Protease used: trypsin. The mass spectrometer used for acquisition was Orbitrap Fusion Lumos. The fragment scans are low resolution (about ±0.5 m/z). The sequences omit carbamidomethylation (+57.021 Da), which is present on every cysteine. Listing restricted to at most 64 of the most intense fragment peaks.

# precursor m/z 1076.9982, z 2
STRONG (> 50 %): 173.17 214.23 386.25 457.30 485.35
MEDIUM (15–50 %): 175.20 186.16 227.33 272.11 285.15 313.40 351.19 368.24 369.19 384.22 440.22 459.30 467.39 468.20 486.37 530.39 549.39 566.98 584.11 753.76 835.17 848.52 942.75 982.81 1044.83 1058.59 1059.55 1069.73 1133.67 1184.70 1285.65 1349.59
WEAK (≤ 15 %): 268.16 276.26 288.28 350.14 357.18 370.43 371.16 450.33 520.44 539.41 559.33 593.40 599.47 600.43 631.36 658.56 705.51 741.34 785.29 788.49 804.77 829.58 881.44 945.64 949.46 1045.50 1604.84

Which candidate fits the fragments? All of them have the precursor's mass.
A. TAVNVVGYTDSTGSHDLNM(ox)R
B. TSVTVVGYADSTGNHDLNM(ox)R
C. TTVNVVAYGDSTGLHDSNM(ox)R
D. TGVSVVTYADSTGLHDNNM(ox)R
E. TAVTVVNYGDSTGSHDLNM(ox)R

A, sequence TAVNVVGYTDSTGSHDLNM(ox)R.

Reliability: 0.99
Peak identities: 175.20: y1+; 549.39: y4+; 1133.67: y10+; 1349.59: y12+; 785.29: y14++; 835.17: y15++; 173.17: b2+; 272.11: b3+; 386.25: b4+; 485.35: b5+; 1604.84: b16+; 368.24: b4-H2O+; 467.39: b5-H2O+; 468.20: b5-NH3+; 457.30: a5+; 486.37: b5+ iso1